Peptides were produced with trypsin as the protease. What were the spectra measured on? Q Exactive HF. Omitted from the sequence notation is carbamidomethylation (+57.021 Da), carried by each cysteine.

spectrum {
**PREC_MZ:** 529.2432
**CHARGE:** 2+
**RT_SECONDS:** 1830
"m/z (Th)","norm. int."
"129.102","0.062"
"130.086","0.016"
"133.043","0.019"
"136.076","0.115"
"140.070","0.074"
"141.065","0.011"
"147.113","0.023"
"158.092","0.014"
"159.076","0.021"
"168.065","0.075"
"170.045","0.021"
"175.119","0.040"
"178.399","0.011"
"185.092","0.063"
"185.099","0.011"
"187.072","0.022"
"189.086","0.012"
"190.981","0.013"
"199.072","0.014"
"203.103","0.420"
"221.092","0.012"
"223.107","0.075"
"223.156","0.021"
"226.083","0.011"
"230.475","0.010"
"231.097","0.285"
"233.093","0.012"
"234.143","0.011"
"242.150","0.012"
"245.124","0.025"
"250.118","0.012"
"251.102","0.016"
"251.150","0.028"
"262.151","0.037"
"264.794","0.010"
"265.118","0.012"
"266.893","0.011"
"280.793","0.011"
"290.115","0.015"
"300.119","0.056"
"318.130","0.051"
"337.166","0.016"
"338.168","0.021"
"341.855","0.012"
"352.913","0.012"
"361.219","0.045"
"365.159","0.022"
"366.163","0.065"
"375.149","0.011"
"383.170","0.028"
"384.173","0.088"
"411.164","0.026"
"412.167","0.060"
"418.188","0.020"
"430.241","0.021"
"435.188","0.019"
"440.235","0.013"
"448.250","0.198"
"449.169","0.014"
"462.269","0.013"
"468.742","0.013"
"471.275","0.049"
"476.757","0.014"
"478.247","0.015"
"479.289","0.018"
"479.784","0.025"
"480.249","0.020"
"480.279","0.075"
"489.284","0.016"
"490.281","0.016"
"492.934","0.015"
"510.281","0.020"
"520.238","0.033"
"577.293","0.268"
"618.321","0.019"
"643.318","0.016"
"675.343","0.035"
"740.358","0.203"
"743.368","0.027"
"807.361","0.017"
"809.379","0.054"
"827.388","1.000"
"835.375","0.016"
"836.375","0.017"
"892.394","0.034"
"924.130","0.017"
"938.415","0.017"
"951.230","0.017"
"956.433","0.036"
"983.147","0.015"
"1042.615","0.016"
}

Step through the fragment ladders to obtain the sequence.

The neutral mass is 1056.472 Da for the 2+ precursor at m/z 529.2432.

Start at 19.018 (water plus a proton) and follow the y series from the C-terminus:
y1 175.119: +156.101 = R
y2 262.151: +87.032 = S
y3 361.219: +99.068 = V
y4 448.250: +87.031 = S
y5 577.293: +129.043 = E
y6 740.358: +163.065 = Y
y7 827.388: +87.030 = S
y8 956.433: +129.045 = E
Mass difference, last y ion to MH+: 101.05 = T

b ladder as read from the N-terminus, with a proton (1.007) as the base:
b2 231.097: +230.090 = maybe E + T, or M + V; order not shown
b3 318.130: +87.033 = S

The peptide matched here is TESYESVSR; its mass is calculated as 1056.472 Da.

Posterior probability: 0.99
Fragment assignments: immonium Y 136.076, y1-NH3 158.092, y1 175.119, a2 203.103, int. SY-CO 223.107, b2 231.097, int. SY-H2O 233.093, y2-NH3 245.124, int. SY 251.102, y2 262.151, b3-H2O 300.119, b3 318.130, y3 361.219, y4-H2O 430.241, y4 448.250, prec-H2O^2 520.238, y5 577.293, y6 740.358, y7-H2O 809.379, y7 827.388, y8-H2O 938.415, y8 956.433